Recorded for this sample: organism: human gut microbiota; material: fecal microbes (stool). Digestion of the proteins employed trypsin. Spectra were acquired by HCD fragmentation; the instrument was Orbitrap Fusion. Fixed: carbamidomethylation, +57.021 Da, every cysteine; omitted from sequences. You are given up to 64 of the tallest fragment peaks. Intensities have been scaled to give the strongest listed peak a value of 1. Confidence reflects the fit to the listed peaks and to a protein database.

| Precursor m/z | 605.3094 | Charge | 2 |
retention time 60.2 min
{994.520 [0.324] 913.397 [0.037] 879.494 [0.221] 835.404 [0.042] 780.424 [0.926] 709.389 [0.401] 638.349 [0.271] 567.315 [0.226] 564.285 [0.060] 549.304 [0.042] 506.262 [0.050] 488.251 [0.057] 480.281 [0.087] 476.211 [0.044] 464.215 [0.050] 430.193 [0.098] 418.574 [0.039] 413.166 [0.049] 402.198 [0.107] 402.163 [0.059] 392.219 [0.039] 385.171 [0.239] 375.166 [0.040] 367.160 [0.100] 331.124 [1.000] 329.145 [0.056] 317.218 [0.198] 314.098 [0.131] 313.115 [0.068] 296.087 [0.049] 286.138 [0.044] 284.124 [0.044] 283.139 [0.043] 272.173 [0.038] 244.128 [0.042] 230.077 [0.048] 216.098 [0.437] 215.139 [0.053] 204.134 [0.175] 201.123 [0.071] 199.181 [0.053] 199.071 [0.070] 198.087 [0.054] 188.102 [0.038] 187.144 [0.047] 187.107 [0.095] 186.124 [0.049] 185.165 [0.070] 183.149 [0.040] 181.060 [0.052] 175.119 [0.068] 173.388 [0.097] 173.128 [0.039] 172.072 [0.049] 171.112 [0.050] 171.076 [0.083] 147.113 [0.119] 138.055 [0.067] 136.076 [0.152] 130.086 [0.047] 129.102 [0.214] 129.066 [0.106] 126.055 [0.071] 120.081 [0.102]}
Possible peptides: {"TNDVAAASYLGK": "near certain, 99%"}
Monoisotopic mass: 1208.6037 Da; Matched intensity: 73%; Bond coverage: 10 of 11; Measured neutral mass: 1208.604 Da; Stretches of unproven order: T1-N2
Fragment assignments: 129.102 [y1-H2O]; 130.086 [y1-NH3]; 136.076 [imm. Y]; 147.113 [y1]; 171.112 [internal VA]; 186.124 [y2-H2O]; 187.107 [y2-NH3]; 188.102 [a2]; 198.087 [b2-H2O]; 199.071 [b2-NH3]; 204.134 [y2]; 216.098 [b2]; 230.077 [internal ND]; 286.138 [internal DVA]; 313.115 [b3-H2O]; 314.098 [b3-NH3]; 317.218 [y3]; 329.145 [internal NDV]; 331.124 [b3]; 402.198 [a4]; 413.166 [b4-NH3]; 430.193 [b4]; 480.281 [y4]; 549.304 [y5-H2O]; 567.315 [y5]; 638.349 [y6]; 709.389 [y7]; 780.424 [y8]; 879.494 [y9]; 994.520 [y10]